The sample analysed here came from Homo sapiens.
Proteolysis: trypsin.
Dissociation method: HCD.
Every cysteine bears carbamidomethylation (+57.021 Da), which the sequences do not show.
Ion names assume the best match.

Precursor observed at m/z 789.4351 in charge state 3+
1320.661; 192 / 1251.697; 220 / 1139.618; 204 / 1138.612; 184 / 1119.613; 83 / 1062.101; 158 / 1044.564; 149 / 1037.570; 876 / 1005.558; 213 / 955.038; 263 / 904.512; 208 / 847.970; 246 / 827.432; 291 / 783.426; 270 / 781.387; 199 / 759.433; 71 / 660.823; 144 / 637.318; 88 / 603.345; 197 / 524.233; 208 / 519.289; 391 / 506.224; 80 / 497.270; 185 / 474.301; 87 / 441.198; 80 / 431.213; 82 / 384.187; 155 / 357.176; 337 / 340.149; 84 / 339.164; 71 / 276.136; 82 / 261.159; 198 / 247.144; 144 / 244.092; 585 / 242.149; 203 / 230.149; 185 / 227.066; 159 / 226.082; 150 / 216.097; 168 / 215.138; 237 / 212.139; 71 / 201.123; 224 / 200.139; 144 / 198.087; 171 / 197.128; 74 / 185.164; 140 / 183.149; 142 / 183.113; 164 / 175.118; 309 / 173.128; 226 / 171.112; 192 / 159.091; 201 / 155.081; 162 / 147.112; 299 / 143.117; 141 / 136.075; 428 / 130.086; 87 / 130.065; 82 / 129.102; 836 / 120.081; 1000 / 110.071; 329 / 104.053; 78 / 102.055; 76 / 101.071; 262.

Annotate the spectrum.
175.118 is y1, 474.301 is y4, 603.345 is y5, 827.432 is y7, 1037.570 is y9, 519.289 is y9 2+, 1138.612 is y10, 1251.697 is y11, 847.970 is y15 2+, 904.512 is y16 2+, 955.038 is y17 2+, 1005.558 is y18 2+, 1062.101 is y19 2+, 1119.613 is y20 2+, 244.092 is b2, 357.176 is b3, 226.082 is b2-H2O, 227.066 is b2-NH3, 339.164 is b3-H2O, 340.149 is b3-NH3, 441.198 is b4-NH3, 1044.564 is b19-NH3 2+, 101.071 is a1, 216.097 is a2, 783.426 is prec-H2O 3+, 173.128 is int. VT-CO, 183.113 is int. VT-H2O, 197.128 is int. LT-H2O, 201.123 is int. VT, 212.139 is int. TK-H2O, 215.138 is int. LT, 230.149 is int. TK, 431.213 is int. DLTT, 102.055 is immonium E, 110.071 is immonium H, 1139.618 is y10 13C

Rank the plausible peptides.
1. QDLTTLDVTKLTPLSHEVISR - confident

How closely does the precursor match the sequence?
By calculation the m/z is 789.4357, which means an error of -0.8 ppm.

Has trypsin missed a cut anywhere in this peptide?
Uncut after K10; total 1.

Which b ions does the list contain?
b2 and b3.

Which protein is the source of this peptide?
Eukaryotic translation initiation factor 2 subunit 3B (EIF2S3B, Q2VIR3), residues 18 to 38 (not unique: other genes encoding it, 1).